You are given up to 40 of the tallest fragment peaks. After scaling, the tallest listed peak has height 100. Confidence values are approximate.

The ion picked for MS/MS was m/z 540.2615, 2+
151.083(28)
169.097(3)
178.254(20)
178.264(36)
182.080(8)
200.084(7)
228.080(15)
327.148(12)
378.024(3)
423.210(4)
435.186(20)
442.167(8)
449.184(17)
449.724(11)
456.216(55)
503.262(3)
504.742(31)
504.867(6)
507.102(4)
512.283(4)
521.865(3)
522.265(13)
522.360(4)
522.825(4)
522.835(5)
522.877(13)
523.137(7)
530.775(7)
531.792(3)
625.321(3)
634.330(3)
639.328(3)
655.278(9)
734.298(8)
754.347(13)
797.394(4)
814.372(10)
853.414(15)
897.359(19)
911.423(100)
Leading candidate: APPPRDYTY
How sure: 99%
Other contenders: n/a
Elemental formula: C50H70N12O15 | Share of listed intensity explained: 41% | Cleavages seen: 6 of 8 | Observed mass: 1078.508 Da | Order taken from the database: P4-D6
Ion assignments: 182.08 [y1], 814.37 [y6], 911.42 [y7], 456.22 [y7++], 504.74 [y8++], 169.10 [b2], 634.33 [b6], 797.39 [b7], 449.72 [b8++]

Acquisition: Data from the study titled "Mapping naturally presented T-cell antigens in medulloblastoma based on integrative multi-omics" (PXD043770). Taxonomy: Homo sapiens. Undigested sample; no protease applied. The spectra come from Orbitrap Fusion Lumos, and fragmentation was by CID.